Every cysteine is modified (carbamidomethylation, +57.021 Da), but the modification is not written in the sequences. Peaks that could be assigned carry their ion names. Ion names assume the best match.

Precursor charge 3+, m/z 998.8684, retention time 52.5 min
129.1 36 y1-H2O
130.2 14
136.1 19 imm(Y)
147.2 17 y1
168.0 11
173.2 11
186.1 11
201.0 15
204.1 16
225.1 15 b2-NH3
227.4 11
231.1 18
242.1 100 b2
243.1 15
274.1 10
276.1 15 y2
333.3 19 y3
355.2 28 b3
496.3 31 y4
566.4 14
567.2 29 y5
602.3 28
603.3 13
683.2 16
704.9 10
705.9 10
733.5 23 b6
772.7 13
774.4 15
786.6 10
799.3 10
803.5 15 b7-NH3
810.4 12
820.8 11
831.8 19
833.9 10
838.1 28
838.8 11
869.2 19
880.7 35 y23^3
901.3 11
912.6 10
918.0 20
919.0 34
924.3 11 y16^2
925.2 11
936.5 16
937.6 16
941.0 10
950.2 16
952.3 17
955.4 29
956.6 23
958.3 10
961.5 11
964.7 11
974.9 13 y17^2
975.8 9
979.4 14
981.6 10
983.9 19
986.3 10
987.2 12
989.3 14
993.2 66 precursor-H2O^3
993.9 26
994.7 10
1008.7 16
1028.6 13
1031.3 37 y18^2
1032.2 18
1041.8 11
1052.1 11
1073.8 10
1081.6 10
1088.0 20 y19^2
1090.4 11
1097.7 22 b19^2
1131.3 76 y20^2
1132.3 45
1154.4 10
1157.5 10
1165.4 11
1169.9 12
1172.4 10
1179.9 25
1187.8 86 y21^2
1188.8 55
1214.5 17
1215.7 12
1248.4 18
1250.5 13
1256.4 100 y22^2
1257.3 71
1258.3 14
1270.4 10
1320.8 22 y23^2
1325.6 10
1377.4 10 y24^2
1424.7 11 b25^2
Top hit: LQLKHLSLLTTLSNRVCSQ(deam)YAAYGEK 60%; else LQLKHLSLLTTLSN(deam)RVCSQYAAYGEK 10%; else LQLKHLSLLTTLSNRVCSQYAAYGEK via the M+1 peak 10%
Protein match: Vitamin D-binding protein (GC, P02774)
Location: 204-229
Observed mass: 2993.583 Da

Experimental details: The sample analysed here came from Homo sapiens. Experimental condition: material: cerebrospinal fluid; clinical group: non-pregnant. The digest was prepared with trypsin. Precursors were fragmented using HCD; instrument: Orbitrap Fusion Lumos. Fragment tolerance: 0.5 m/z.